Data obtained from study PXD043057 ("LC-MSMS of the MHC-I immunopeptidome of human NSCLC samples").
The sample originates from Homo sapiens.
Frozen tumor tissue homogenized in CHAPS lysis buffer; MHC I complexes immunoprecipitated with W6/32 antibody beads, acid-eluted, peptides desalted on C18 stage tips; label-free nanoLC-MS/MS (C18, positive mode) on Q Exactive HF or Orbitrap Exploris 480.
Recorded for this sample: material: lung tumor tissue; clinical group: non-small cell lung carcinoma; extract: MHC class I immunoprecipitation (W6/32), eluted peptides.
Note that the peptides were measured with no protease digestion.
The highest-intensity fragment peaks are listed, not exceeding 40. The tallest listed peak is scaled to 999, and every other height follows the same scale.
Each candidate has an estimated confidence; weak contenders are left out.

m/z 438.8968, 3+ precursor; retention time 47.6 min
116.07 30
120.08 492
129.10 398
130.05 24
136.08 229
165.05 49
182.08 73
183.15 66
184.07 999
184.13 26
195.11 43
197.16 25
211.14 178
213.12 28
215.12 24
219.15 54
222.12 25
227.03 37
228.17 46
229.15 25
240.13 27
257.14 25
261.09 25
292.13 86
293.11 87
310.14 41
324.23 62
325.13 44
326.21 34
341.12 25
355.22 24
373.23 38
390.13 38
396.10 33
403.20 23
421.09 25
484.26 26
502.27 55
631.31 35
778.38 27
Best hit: KLMEEFVKQY
Posterior probability: 99%
Could also be: none close
Mods: none; Chemical formula: C61H95N13O17S; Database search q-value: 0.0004; Protein match: LIM and cysteine-rich domains protein 1 (LMCD1, Q9NZU5); Residues: 180-189; Taxon: Homo sapiens; Observed mass: 1313.669 Da
Fragment matches: 120.08 = F immonium, 136.08 = Y immonium, 182.08 = y1, 292.13 = y2-18, 293.11 = y2-17, 310.14 = y2, 355.22 = b3-18, 373.23 = b3, 390.13 = internal MEE, 484.26 = b4-18, 502.27 = b4, 631.31 = b5, 778.38 = b6